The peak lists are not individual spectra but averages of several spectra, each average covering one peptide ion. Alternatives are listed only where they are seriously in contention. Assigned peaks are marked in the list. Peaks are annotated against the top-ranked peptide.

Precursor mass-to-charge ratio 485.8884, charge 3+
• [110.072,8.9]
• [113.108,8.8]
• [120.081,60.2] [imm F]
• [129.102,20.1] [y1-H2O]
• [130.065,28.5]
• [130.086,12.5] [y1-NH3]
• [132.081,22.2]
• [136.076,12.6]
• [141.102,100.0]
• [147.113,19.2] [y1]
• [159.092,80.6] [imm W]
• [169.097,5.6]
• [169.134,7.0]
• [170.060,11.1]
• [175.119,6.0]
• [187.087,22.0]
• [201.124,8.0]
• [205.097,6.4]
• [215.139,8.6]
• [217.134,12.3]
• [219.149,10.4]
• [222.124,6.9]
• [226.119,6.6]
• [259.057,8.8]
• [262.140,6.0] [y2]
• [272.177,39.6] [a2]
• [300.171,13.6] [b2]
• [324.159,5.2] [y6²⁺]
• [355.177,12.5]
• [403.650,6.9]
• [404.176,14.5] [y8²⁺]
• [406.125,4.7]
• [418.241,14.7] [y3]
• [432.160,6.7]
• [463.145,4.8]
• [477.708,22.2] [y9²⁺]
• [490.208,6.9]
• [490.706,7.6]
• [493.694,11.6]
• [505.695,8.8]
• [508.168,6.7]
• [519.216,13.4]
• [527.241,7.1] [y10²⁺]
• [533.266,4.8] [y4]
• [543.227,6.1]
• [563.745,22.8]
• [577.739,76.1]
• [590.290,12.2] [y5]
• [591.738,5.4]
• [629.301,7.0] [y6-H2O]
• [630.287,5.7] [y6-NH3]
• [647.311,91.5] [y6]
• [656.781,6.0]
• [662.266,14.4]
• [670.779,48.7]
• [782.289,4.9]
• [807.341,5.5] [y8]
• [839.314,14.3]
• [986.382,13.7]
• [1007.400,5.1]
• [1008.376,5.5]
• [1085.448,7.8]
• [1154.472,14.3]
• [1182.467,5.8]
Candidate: LWCVFGCGGDRDK
Certainty: confident, 99%
Close rivals: none
Bonds covered: 10 of 12; Protein: UDP-N-acetylmuramoyl-L-alanyl-D-glutamate--2,6-diaminopimelate ligase (murE, P22188); Protein positions: 380-392; Residues the ladder does not order: L1-W2, G6-C7

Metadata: Organism(s): Escherichia coli. Fragmentation by HCD.